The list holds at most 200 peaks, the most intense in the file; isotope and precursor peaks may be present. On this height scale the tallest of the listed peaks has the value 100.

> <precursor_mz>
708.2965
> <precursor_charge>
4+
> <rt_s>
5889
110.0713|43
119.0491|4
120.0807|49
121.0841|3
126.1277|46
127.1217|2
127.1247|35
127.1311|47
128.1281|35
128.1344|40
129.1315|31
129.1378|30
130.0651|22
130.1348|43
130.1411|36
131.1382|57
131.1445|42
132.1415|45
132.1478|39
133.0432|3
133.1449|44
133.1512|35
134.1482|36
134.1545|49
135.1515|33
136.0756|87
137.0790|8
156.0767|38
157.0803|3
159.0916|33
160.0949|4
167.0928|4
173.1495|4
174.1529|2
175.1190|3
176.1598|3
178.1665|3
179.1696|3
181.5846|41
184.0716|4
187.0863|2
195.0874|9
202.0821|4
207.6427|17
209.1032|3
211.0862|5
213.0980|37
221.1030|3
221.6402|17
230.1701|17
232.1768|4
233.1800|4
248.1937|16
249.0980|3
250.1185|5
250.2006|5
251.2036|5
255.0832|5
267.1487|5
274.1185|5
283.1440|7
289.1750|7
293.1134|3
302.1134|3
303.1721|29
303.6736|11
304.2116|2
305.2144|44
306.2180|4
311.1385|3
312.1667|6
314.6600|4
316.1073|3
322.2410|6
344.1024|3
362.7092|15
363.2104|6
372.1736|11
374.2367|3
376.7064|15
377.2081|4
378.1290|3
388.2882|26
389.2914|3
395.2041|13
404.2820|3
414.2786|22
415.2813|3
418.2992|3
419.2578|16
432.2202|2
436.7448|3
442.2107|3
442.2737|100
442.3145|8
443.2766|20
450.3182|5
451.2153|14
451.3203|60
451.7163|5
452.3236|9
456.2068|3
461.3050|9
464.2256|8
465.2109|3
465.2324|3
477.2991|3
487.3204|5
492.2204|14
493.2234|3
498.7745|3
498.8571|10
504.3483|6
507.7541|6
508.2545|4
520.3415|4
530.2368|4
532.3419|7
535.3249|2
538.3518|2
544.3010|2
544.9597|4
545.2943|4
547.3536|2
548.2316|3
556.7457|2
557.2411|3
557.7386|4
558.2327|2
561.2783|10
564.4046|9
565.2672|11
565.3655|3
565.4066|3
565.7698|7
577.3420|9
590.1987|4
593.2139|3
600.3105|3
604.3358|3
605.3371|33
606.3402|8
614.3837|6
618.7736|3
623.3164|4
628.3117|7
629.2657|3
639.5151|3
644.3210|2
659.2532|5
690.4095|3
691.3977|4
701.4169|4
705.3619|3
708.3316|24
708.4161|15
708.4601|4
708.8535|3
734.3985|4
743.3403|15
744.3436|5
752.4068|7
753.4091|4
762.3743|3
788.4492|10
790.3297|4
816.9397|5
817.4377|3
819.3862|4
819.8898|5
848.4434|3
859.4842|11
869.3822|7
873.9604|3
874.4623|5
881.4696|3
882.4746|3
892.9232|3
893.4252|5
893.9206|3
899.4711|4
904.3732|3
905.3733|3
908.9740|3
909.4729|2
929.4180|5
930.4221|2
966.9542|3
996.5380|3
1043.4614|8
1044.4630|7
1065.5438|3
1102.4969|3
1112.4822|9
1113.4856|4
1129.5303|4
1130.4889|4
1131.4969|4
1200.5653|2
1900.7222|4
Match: (+304.21)-HYFFDDAK(+304.21)NS(+79.97)C(+57.02)PS(+79.97)T(+79.97)VGH
Confidence: high
Explained intensity: 64% | Bond coverage: 12 of 16 | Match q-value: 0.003 | Source protein: Uncharacterized protein (PF3D7_1105300, Q8IIU9) | Residues: 714-730 | Precursor neutral mass: 2829.157 Da | Residues the ladder does not order: S10-T14
Fragment matches: 156.0767 y1, 213.0980 y2, 312.1667 y3, 442.2737 b1, 221.6402 b1++, 605.3371 b2, 303.1721 b2++, 752.4068 b3, 376.7064 b3++, 899.4711 b4, 507.7541 b5++, 1129.5303 b6, 565.2672 b6++, 1200.5653 b7, 816.9397 b8++, 544.9597 b8+++, 873.9604 b9++, 195.0874 y2-H2O, 395.2041 y4-H3PO4, 659.2532 y6-H3PO4, 734.3985 b3-H2O, 881.4696 b4-H2O, 414.2786 a1, 577.3420 a2, 283.1440 internal-YF-CO, 311.1385 internal-YF, 378.1290 internal-FDD, 504.3483 internal-AK(+304.21), 547.3536 internal-K(+304.21)N, 110.0713 H immonium, 120.0807 F immonium, 133.0432 C(cam) immonium, 136.0756 Y immonium, 305.2144 cleaved tag, 126.1277 reporter, 127.1217 reporter, 127.1247 reporter, 127.1311 reporter, 128.1281 reporter, 128.1344 reporter, 129.1315 reporter, 129.1378 reporter, 130.1348 reporter, 130.1411 reporter, 131.1382 reporter, 131.1445 reporter, 132.1415 reporter, 132.1478 reporter, 133.1449 reporter, 133.1512 reporter, 134.1482 reporter, 134.1545 reporter, 135.1515 reporter, 121.0841 F immonium M+1, 137.0790 Y immonium M+1, 157.0803 y1 M+1, 303.6736 b2++ M+1, 306.2180 cleaved tag M+1, 377.2081 b3++ M+1, 415.2813 a1 M+1, 443.2766 b1 M+1, 508.2545 b5++ M+1, 545.2943 b8+++ M+1, 565.7698 b6++ M+1, 606.3402 b2 M+1, 753.4091 b3 M+1, 817.4377 b8++ M+1, 874.4623 b9++ M+1, 882.4746 b4-H2O M+1

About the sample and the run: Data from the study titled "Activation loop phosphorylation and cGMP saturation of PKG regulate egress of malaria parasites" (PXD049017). Species: Plasmodium falciparum 3D7. Sample details: strain: 3D7; material: schizonts; treatment: compound 2 for 2 h then washout for 15 min; extract: phosphopeptides (SMOAC TiO2 and Fe-NTA), high pH reversed-phase fraction; tmt mix: PKG-GFP control, pkg T695A and pkg T695E lines (rapamycin treated), 3 biological x 2 technical replicates; fraction: 4. Proteolysis was carried out with trypsin. Fragmentation was carried out by HCD, with Orbitrap Eclipse as the instrument.